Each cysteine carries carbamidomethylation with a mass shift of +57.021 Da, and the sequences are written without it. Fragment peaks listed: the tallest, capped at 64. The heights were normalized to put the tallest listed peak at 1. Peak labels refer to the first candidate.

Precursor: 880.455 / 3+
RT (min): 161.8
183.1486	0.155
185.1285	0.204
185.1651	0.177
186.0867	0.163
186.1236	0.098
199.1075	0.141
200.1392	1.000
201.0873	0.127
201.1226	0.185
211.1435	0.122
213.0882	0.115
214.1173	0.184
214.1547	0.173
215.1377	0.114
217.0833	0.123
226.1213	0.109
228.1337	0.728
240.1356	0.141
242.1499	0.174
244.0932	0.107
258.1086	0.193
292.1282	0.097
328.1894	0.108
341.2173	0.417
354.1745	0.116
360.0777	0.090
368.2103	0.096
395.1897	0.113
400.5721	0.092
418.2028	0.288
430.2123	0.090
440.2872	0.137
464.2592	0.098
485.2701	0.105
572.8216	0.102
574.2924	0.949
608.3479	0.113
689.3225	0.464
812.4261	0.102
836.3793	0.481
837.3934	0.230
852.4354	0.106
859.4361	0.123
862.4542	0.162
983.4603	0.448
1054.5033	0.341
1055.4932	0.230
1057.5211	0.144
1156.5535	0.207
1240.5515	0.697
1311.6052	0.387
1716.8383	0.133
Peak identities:
418.2028 y4
574.2924 y6 +GV
689.3225 y7 +N(deam)
836.3793 y8 +F
983.4603 y9 +F
1054.5033 y10 +A
1240.5515 y12 +GE
1311.6052 y13 +A
228.1337 b2 +NI
341.2173 b3 +I
440.2872 b4 +V
200.1392 a2
185.1285 internal AI
201.0873 internal EA
201.1226 internal TV
214.1173 internal GVG
242.1499 internal GAI
244.0932 internal GGE
258.1086 internal AGE
292.1282 internal YGA
Hits: {"NIIVGNTVLYGAIAGEAFFN(deam)GVGGER": "90%"}
PTMs: deamidation on N20 | Chemical formula: C119H183N31O37 | Calculated mass: 2638.3391 Da | Explained intensity: 64% | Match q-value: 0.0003 | Species: Cupriavidus metallidurans

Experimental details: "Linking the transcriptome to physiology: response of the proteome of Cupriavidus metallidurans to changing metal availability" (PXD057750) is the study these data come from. The sample derives from Cupriavidus metallidurans CH34. Digested with trypsin. Acquired on Orbitrap Exploris 480 with HCD.